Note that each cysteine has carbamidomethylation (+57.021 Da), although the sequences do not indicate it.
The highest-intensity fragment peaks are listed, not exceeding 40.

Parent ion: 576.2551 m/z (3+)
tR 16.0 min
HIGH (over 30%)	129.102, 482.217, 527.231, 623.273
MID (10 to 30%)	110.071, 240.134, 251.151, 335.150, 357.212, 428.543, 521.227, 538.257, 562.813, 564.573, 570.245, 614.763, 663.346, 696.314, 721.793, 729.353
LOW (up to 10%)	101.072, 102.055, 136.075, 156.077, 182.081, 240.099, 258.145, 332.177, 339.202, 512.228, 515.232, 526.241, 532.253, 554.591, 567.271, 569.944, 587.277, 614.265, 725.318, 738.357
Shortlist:
1. QRGNCARGETDCRF (prob. 60%)
2. something unlisted (prob. 40%)
Precursor neutral mass: 1725.743 Da
Labelled peaks:
m/z 101.072: a1
m/z 102.055: immonium E
m/z 335.150: b6-H2O++
m/z 482.217: y3
m/z 512.228: y8-NH3++
m/z 515.232: b9++
m/z 570.245: precursor-H2O+++
m/z 614.265: b11-H2O++
m/z 614.763: b11-NH3++
m/z 623.273: b11++
m/z 721.793: y12++

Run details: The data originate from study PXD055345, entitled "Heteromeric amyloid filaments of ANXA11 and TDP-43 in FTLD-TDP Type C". Sample organism: Homo sapiens. Sample conditions: material: prefrontal cortex, sarkosyl-insoluble filament extract; clinical group: FTLD-TDP type C; extract: sarkosyl-insoluble, chymotrypsin digest; fraction: 1. The digest was prepared with chymotrypsin. Spectra from Q Exactive Plus, fragmentation method HCD.